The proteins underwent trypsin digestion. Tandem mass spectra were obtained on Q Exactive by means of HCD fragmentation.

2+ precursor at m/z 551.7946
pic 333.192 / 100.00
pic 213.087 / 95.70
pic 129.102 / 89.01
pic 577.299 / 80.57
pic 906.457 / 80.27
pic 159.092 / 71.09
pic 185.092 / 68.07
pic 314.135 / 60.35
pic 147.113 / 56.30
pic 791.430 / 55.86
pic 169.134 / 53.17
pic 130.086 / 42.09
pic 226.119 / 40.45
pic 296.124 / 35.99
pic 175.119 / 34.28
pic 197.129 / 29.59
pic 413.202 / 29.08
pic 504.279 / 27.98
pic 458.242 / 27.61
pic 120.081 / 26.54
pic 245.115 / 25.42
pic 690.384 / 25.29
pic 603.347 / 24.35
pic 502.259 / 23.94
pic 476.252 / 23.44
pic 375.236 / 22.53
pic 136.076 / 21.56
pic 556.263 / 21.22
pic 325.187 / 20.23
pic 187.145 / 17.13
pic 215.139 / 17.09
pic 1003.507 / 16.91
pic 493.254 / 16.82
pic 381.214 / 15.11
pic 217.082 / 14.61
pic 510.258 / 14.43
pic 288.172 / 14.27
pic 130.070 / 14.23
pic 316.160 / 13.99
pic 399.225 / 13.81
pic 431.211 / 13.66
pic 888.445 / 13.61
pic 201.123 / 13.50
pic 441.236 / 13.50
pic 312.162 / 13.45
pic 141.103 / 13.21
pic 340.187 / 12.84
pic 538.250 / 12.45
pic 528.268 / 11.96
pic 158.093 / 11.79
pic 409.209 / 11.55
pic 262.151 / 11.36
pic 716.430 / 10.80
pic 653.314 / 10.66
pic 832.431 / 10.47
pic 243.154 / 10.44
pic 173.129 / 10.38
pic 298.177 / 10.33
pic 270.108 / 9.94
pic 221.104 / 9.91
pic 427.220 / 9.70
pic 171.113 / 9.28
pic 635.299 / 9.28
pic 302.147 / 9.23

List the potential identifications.
VPDTITE(+14.02)WK
Est. probability: 0.90

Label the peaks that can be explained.
333.192 is y2, 213.087 is int PD, 129.102 is y1-H2O, 577.299 is y4, 906.457 is y7, 159.092 is Imm-W, 185.092 is int PD-CO, 314.135 is int PDT, 147.113 is y1, 791.430 is y6, 169.134 is a2, 130.086 is y1-NH3, 296.124 is int PDT-H2O, 197.129 is b2, 413.202 is b4, 458.242 is y3-H2O, 245.115 is int TE(+14.02), 690.384 is y5, 502.259 is y8^2, 476.252 is y3, 187.145 is int TI-CO, 215.139 is int TI, 1003.507 is y8, 493.254 is y8-H2O^2, 217.082 is int DT, 431.211 is int DTIT, 888.445 is y7-H2O, 528.268 is int PDTIT, 427.220 is int PDTI

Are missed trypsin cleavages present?
Count: 0.